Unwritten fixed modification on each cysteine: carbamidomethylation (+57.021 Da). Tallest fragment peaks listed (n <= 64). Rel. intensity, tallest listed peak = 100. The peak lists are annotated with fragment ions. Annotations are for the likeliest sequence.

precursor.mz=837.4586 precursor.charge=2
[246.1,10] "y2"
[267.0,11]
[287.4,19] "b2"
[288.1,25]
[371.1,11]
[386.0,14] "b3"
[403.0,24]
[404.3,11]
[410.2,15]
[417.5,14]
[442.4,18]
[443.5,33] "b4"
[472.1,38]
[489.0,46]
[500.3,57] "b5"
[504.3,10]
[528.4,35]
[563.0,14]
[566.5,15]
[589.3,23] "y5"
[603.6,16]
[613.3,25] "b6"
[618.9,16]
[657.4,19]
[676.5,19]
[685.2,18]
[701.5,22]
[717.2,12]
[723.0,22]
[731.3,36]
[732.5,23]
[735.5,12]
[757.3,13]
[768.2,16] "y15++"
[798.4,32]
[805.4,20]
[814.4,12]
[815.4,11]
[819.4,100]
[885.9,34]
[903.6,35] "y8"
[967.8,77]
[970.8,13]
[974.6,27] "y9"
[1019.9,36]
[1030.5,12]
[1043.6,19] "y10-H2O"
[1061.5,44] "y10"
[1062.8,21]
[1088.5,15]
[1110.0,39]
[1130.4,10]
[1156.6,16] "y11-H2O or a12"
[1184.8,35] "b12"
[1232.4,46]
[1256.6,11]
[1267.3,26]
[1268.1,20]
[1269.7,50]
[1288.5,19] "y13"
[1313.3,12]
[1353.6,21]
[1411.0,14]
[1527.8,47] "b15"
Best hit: [Delta:H(2)C(2)]-IFVGGLSANTVVEDVK
P(correct): 0.90
Mods: an acetaldehyde adduct on the N-terminus
Error: -0.6 ppm
Intensity explained: 28%
Protein match: RNA-binding protein Musashi homolog 2 (MSI2, Q96DH6)
Species: Homo sapiens

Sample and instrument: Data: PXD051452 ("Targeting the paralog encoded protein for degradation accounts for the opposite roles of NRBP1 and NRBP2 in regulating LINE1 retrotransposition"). Origin (species): Homo sapiens. Sample details: strain: MCF-7; material: cells; extract: immunoprecipitate, in-gel trypsin digest. The proteins had been digested by trypsin. MS2 resolution: low (0.5 m/z tolerance).